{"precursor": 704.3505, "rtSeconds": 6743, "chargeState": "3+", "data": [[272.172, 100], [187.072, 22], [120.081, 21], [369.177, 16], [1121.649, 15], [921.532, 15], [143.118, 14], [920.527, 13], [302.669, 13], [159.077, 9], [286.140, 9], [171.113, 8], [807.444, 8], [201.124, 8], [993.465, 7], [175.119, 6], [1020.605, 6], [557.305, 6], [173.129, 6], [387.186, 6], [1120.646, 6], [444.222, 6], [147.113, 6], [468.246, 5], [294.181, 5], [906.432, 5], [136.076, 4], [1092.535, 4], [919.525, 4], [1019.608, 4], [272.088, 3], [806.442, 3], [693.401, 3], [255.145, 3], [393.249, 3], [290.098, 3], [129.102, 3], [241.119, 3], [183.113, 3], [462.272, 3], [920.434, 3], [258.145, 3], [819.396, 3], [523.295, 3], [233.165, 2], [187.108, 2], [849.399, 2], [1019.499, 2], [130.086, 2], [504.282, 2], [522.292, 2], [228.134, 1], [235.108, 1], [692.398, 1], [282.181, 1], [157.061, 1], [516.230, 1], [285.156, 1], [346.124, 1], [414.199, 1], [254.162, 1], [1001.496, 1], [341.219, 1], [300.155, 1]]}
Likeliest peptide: GILGYTDEAVVSSDFLGDPR
Confidence: confident, 99%
Modifications: none
Theoretical neutral mass: 2110.0219 Da
Bonds covered: 13 of 19
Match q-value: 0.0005
Observed mass: 2110.030 Da
Interpreted peaks: 175.119 [y1]; 272.172 [y2]; 444.222 [y4]; 557.305 [y5]; 819.396 [y7]; 906.432 [y8]; 993.465 [y9]; 1092.535 [y10]; 171.113 [b2]; 341.219 [b4]; 504.282 [b5]; 849.399 [b8]; 920.434 [b9]; 1019.499 [b10]; 254.162 [y2-H2O]; 255.145 [y2-NH3]; 1001.496 [b10-H2O]; 143.118 [a2]; 187.108 [int(VS)]; 272.088 [int(SSD-H2O)]; 286.140 [int(LGD)]; 290.098 [int(SSD)]; 300.155 [int(EAV)]; 346.124 [int(TDE)]; 120.081 [immonium F]; 136.076 [immonium Y]

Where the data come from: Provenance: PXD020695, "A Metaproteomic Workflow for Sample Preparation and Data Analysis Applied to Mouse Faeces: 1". Experimental condition: organism: mouse gut metagenome; material: faeces. The proteins underwent trypsin digestion. The measurements used Q Exactive HF as the mass spectrometer and HCD for fragmentation.